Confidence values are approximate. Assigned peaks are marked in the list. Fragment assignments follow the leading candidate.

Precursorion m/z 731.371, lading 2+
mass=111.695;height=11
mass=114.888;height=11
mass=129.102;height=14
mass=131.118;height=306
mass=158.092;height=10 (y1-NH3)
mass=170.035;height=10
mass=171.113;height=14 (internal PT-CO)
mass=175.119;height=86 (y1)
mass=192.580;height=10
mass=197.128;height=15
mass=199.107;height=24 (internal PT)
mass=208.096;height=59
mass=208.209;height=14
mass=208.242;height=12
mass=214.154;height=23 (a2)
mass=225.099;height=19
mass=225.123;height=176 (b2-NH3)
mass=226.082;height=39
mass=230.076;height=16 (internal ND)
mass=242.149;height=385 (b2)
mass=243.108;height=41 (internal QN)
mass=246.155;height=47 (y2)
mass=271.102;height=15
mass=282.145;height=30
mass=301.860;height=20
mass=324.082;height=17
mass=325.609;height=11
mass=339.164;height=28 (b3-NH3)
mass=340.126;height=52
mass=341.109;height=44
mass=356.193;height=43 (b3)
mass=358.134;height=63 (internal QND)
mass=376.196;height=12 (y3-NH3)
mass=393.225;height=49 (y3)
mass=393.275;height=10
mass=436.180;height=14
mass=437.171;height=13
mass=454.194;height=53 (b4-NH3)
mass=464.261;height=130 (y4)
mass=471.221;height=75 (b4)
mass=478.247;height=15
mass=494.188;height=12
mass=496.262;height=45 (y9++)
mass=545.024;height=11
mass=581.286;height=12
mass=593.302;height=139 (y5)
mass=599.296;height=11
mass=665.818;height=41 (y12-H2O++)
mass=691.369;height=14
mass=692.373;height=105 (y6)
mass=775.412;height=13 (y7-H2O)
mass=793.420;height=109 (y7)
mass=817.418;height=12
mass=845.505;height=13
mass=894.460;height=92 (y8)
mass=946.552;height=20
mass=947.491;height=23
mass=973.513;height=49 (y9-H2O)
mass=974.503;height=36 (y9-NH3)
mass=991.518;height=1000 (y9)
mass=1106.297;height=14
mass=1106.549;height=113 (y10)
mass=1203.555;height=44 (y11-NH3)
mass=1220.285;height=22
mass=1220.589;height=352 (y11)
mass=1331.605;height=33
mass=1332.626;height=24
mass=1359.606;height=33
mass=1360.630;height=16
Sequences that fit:
1) LQNDPTTVEAFAR (near certain)
Elemental formula: C63H100N18O22
Calculated mass: 1460.7260 Da
Share of listed intensity explained: 77%
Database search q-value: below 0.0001

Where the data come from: enzyme=trypsin. For these measurements the instrument was Q Exactive and fragmentation was done by HCD.